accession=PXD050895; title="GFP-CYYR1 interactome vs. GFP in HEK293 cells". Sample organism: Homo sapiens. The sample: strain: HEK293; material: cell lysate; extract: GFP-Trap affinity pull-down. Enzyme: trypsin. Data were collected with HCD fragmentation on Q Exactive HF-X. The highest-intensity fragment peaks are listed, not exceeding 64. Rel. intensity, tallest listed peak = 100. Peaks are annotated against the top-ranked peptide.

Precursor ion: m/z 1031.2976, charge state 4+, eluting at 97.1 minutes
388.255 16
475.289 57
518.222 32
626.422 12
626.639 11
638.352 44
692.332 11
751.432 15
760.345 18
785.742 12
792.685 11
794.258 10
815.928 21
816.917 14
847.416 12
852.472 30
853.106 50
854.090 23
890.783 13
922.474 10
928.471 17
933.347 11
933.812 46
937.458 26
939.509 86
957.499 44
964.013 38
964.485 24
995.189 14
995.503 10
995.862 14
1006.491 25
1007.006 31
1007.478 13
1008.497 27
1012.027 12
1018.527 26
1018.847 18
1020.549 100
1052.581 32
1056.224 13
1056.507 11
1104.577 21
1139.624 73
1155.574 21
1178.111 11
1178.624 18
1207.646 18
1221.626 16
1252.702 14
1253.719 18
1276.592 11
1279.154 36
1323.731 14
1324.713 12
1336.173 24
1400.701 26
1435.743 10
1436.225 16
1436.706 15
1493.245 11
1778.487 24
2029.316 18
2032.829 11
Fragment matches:
mz,ion
388.255,y3
475.289,y4
518.222,int. PAFSD
638.352,y5
751.432,y6
785.742,b21^3
815.928,b14^2
852.472,y7
853.106,b23^3
922.474,y8-NH3
928.471,b16^2
933.812,b25^3
939.509,y8
957.499,b26^3
964.013,b17^2
995.189,b27^3
1012.027,b18-NH3^2
1020.549,b18^2
1052.581,y9
1104.577,b20^2
1139.624,b9
1178.111,b21^2
1221.626,b22^2
1252.702,y11
1279.154,b23^2
1323.731,y12
1435.743,b26^2
What it could be:
- KLQEELERLHAGPEPQALPAFSDLEALSLSTLYSLQK, 0.99
Chemical formula: C185H297N47O59
Matched intensity: 58%
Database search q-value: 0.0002
Source protein: RING finger protein unkempt homolog (UNK, Q9C0B0)
Residues the ladder does not order: K1-L9, H10-E14, P15-Q16, P19-A20, L24-E25, L35-K37